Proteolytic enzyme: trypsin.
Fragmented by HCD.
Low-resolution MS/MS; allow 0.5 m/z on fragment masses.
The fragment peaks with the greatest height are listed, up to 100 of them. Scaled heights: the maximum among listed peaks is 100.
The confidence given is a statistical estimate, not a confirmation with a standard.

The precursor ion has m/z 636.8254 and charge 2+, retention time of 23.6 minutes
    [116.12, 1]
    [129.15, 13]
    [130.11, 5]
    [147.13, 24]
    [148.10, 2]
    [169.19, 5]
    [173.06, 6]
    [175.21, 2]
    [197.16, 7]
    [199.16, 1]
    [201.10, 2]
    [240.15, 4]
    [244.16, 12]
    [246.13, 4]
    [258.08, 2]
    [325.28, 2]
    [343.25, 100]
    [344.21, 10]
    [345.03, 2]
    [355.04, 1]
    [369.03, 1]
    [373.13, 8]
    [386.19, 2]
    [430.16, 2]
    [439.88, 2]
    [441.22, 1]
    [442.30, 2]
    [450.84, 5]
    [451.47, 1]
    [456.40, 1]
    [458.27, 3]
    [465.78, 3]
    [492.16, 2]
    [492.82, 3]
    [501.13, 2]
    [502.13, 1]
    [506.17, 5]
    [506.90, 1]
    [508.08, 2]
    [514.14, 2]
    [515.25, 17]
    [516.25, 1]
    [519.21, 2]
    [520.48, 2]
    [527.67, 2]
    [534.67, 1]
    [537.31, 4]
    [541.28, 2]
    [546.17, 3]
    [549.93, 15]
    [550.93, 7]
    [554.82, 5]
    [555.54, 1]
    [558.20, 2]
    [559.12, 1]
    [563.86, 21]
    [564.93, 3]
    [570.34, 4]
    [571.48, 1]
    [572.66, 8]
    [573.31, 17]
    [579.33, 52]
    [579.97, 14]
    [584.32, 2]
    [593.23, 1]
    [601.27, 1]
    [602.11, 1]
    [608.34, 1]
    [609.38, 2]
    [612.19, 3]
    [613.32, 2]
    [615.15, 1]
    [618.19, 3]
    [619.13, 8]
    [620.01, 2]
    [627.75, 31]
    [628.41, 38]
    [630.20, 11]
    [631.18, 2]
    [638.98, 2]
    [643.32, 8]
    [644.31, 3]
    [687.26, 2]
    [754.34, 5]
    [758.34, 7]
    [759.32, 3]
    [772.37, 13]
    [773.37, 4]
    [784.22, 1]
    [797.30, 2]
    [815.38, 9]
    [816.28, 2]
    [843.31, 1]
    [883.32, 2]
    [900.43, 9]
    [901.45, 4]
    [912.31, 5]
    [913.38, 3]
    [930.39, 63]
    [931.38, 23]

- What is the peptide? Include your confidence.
  DGAEKEKGDPVK (99%)

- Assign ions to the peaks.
  y1-18 129.15; y1 147.13; b2 173.06; b3 244.16; y2 246.13; y3-18 325.28; y3 343.25; b4 373.13; y8^2 450.84; y4 458.27; b5 501.13; y5 515.25; y5+i 516.25; b11^2 563.86; y11^2 579.33; b6-18 612.19; precursor-18^2 627.75; b6 630.20; b6+i 631.18; y6 643.32; y6+i 644.31; y7-18 754.34; b7 758.34; b7+i 759.32; y7 772.37; y7+i 773.37; b8 815.38; b8+i 816.28; y8 900.43; y8+i 901.45; b9-18 912.31; b9 930.39; b9+i 931.38